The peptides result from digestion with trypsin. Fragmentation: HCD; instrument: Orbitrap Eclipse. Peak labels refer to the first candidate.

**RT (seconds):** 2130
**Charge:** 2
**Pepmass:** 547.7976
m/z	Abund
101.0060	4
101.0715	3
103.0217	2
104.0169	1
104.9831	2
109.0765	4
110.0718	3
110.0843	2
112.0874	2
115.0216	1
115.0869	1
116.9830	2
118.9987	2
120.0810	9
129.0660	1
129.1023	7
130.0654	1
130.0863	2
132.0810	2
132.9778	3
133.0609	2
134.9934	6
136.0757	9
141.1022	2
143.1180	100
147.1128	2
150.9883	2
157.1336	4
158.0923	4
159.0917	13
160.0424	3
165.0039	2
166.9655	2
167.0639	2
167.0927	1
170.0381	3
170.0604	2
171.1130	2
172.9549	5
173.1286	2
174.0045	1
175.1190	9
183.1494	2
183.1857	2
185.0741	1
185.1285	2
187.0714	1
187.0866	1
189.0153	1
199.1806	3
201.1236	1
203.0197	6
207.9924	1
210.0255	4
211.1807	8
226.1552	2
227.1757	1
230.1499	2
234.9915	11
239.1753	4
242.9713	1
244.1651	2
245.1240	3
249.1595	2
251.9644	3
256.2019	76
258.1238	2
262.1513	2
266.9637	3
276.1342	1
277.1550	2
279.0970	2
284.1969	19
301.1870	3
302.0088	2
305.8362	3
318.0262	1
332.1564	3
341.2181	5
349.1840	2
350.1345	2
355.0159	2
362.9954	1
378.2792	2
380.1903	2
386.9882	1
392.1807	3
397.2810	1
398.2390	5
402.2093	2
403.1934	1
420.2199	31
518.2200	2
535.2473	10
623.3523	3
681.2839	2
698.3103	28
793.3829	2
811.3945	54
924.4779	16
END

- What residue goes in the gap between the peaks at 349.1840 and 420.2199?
  Gap of 71.0359 observed, consistent with residue mass 71.0371 for alanine (A).

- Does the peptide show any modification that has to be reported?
  Yes, record carbamidomethylation on the N-terminus.

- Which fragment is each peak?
  y1 +R = 175.1190, y2 +S = 262.1513, y3 +S = 349.1840, y4 +A = 420.2199, y5 +D = 535.2473, y6 +Y = 698.3103, y7 +I = 811.3945, y8 +L = 924.4779, b1 +(+57.02)-L = 171.1130, b2 +L = 284.1969, b3 +I = 397.2810, y1-NH3 = 158.0923, y2-NH3 = 245.1240, y3-NH3 = 332.1564, y4-H2O = 402.2093, y4-NH3 = 403.1934, y5-NH3 = 518.2200, y6-NH3 = 681.2839, y7-H2O = 793.3829, a1 = 143.1180, a2 = 256.2019, int(DA) = 187.0714, int(LI-CO) = 199.1806, int(LI) = 227.1757, int(IY-CO) = 249.1595, int(IY) = 277.1550, int(YD) = 279.0970, int(YDA) = 350.1345, int(IYD) = 392.1807, R-NH3 immonium = 112.0874, Y immonium = 136.0757

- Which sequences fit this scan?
  (+57.02)-LLIYDASSR
How sure: 0.85